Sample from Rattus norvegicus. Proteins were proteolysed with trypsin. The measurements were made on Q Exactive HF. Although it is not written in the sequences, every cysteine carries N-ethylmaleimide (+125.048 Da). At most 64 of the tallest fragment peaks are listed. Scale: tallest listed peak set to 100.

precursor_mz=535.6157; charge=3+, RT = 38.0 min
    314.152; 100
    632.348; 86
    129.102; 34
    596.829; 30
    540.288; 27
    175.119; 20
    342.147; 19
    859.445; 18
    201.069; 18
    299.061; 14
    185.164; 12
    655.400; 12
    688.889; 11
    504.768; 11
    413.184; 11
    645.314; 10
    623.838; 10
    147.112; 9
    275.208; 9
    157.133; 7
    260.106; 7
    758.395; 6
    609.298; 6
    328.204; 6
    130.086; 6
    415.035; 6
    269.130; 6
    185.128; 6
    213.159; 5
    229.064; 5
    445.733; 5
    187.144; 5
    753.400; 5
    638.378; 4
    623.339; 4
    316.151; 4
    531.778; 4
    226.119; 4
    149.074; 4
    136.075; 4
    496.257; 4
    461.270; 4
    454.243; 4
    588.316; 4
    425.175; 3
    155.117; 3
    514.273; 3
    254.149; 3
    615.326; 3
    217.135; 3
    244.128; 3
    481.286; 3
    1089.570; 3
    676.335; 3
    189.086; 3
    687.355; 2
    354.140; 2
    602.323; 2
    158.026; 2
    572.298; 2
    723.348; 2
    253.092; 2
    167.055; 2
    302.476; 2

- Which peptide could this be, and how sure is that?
  #1 CLALATHDNPLRR [99%]

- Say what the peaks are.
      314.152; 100 [a2]
    632.348; 86 [y11²⁺]
    129.102; 34 [n/a]
    596.829; 30 [y10²⁺]
    540.288; 27 [y9²⁺]
    175.119; 20 [y1]
    342.147; 19 [b2]
    859.445; 18 [n/a]
    201.069; 18 [a1]
    299.061; 14 [n/a]
    185.164; 12 [n/a]
    655.400; 12 [y5]
    688.889; 11 [y12²⁺]
    504.768; 11 [y8²⁺]
    413.184; 11 [b3]
    645.314; 10 [n/a]
    623.838; 10 [y11-NH3²⁺]
    147.112; 9 [n/a]
    275.208; 9 [n/a]
    157.133; 7 [internal LA-CO]
    260.106; 7 [n/a]
    758.395; 6 [n/a]
    609.298; 6 [n/a]
    328.204; 6 [y5²⁺]
    130.086; 6 [n/a]
    415.035; 6 [n/a]
    269.130; 6 [n/a]
    185.128; 6 [internal LA]
    213.159; 5 [n/a]
    229.064; 5 [n/a]
    445.733; 5 [y7-NH3²⁺]
    187.144; 5 [n/a]
    753.400; 5 [y6-NH3]
    638.378; 4 [n/a]
    623.339; 4 [y11-H2O²⁺]
    316.151; 4 [n/a]
    531.778; 4 [y9-NH3²⁺]
    226.119; 4 [n/a]
    149.074; 4 [n/a]
    136.075; 4 [n/a]
    496.257; 4 [y8-NH3²⁺]
    461.270; 4 [n/a]
    454.243; 4 [y7²⁺]
    588.316; 4 [y10-NH3²⁺]
    425.175; 3 [internal ATHD]
    155.117; 3 [n/a]
    514.273; 3 [n/a]
    254.149; 3 [n/a]
    615.326; 3 [n/a]
    217.135; 3 [n/a]
    244.128; 3 [n/a]
    481.286; 3 [internal NPLR]
    1089.570; 3 [n/a]
    676.335; 3 [n/a]
    189.086; 3 [n/a]
    687.355; 2 [n/a]
    354.140; 2 [internal THD]
    602.323; 2 [n/a]
    158.026; 2 [n/a]
    572.298; 2 [n/a]
    723.348; 2 [n/a]
    253.092; 2 [internal HD]
    167.055; 2 [n/a]
    302.476; 2 [n/a]

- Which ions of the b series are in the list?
  b2 and b3.

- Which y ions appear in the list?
  y1, y5, y7, y8, y9, y10, y11 and y12.

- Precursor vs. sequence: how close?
  The error is 0.0 ppm, given a calculated m/z of 535.6157.